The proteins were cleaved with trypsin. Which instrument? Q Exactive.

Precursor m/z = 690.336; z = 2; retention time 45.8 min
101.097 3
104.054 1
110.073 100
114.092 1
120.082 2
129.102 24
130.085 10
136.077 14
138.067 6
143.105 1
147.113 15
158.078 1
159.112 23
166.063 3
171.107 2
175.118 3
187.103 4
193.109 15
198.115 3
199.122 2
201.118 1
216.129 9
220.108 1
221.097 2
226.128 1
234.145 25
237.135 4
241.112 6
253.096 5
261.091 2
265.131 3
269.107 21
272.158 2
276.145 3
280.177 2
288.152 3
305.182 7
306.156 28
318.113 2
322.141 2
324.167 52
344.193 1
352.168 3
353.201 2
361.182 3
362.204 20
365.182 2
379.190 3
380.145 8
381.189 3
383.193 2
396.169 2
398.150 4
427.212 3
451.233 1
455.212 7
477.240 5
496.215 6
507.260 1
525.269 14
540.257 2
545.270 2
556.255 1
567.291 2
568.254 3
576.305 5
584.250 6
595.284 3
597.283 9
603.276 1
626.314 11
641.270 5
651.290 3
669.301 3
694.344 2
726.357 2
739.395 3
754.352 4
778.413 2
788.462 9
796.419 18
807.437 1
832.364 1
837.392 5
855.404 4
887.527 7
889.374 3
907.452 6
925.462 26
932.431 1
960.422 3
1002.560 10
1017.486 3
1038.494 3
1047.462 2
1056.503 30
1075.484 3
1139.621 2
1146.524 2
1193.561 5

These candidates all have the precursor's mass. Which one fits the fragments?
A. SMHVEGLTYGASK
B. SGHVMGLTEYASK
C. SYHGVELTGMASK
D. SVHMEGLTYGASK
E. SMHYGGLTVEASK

Candidate D: SVHMEGLTYGASK. Matched b and y ions stand at 16 for A, 7 for B, 5 for C, 20 for D and 5 for E.

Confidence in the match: near certain
Interpreted peaks:
- 110.073: imm H
- 324.167: b3
- 1056.503: y10
- 306.156: b3-H2O
- 925.462: y9
- 234.145: y2
- 129.102: y1-H2O
- 159.112: a2
- 269.107: HM internal
- 362.204: y4
- 796.419: y8
- 147.113: y1
- 525.269: y5
- 136.077: imm Y
- 626.314: y6
- 130.085: y1-NH3
- 597.283: y11^2+
- 455.212: b4
- 305.182: y3
- 907.452: y9-H2O
- 584.250: b5
- 241.112: HM-CO internal
- 1193.561: y11
- 641.270: b6
- 837.392: b8-H2O
- 398.150: HME internal
- 237.135: VH internal
- 754.352: b7
- 855.404: b8
- 1075.484: b10
- 739.395: y7
- 288.152: y3-NH3
- 427.212: a4
- 1038.494: y10-H2O
- 318.113: MEG internal
- 322.141: TYG internal
- 726.357: a7
- 261.091: ME internal
- 778.413: y8-H2O
- 1146.524: b11
- 272.158: GLT internal
- 344.193: y4-H2O
- 556.255: a5
- 104.054: imm M
- 507.260: y5-H2O